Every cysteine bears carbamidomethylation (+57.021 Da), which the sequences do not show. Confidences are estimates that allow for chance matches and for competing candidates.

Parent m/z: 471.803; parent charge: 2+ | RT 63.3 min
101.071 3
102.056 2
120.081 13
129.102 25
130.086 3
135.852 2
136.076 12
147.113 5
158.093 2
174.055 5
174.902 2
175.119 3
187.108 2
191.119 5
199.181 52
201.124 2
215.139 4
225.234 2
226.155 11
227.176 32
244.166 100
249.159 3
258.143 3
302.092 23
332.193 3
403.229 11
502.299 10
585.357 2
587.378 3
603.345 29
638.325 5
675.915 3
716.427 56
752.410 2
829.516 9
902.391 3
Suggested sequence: LLLTVAGQK (99%)
Protein: Oleate hydratase (BSQ49_10480, A0A3Q8CAQ5)
Protein positions: 266-274
Taxon: Liquorilactobacillus hordei
Fragment assignments:
147.113 → y1 +K
332.193 → y3 +GQ
403.229 → y4 +A
502.299 → y5 +V
603.345 → y6 +T
716.427 → y7 +L
829.516 → y8 +L
227.176 → b2 +LL
129.102 → y1-H2O
130.086 → y1-NH3
258.143 → y2-NH3
199.181 → a2
201.124 → TV internal
215.139 → LT internal
101.071 → immonium Q

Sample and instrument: Conditions of this sample: organism: Liquorilactobacillus hordei; strain: TMW 1.1822; material: whole culture cells; treatment: none (single culture); time: 10 hour; medium: water kefir medium. Proteolysis was carried out with trypsin. Tandem mass spectra were obtained on Q Exactive HF by means of HCD fragmentation.